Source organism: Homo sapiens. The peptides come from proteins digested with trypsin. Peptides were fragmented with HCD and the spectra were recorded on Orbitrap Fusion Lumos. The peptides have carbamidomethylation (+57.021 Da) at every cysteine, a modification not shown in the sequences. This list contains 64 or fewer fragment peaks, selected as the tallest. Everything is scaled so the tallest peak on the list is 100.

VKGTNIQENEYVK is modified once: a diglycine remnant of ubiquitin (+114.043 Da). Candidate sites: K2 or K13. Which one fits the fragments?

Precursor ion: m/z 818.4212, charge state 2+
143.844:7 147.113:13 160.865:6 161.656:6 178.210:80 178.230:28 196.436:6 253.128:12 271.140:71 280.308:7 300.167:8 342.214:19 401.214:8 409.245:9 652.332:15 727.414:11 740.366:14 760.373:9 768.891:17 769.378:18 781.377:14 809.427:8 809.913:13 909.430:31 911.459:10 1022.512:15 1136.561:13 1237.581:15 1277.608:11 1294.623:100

Position of the modification: K2. Written out: VK(gg)GTNIQENEYVK. For b2 at 342.214, y7 at 909.430 and y11 at 1294.623, K2 gives a match and placement on K13 gives none.

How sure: 99%
Peaks accounted for: [(1294.623, "y11"), (909.430, "y7"), (342.214, "b2"), (768.891, "y12 2+"), (1022.512, "y8"), (652.332, "y5"), (781.377, "y6"), (1136.561, "y9"), (147.113, "y1"), (809.913, "precursor-NH3 2+"), (727.414, "b6"), (1277.608, "y11-NH3"), (409.245, "y3"), (760.373, "y12-NH3 2+"), (809.427, "precursor-H2O 2+"), (401.214, "int K(gg)GT"), (300.167, "int K(gg)G")]